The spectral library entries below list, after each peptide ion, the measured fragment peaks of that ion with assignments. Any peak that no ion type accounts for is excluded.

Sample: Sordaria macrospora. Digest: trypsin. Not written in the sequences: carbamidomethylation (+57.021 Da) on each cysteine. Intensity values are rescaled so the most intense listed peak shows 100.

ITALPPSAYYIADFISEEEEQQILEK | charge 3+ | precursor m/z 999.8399
215.139 14 b2
217.082 4 int(SE)
241.082 7 int(EE-H2O)
242.150 3 int(QI)
257.125 5 int(QQ)
258.146 20 y2-H2O
259.092 5 int(EE)
268.166 100 b3-H2O
276.156 30 y2
282.144 3 int(PPS)
286.176 47 b3
346.125 3 int(SEE)
353.182 14 int(PPSA)
371.266 26 a4
389.239 50 y3
399.262 20 b4
502.328 21 y4
630.379 12 y5
679.309 18 int(PPSAYY)
741.413 4 y6-NH3
751.428 5 b8
758.440 9 y6
887.484 19 y7
914.493 14 b9
1016.530 26 y8
1077.551 12 b10
1145.581 28 y9
1274.587 10 y10
1275.601 10 y10 M+1
1343.621 6 y11-H2O
1361.640 73 y11
1376.699 5 b13
1377.702 6 b13 M+1
1474.714 12 y12
1523.776 8 b14
1621.771 4 y13
Confidence: 99%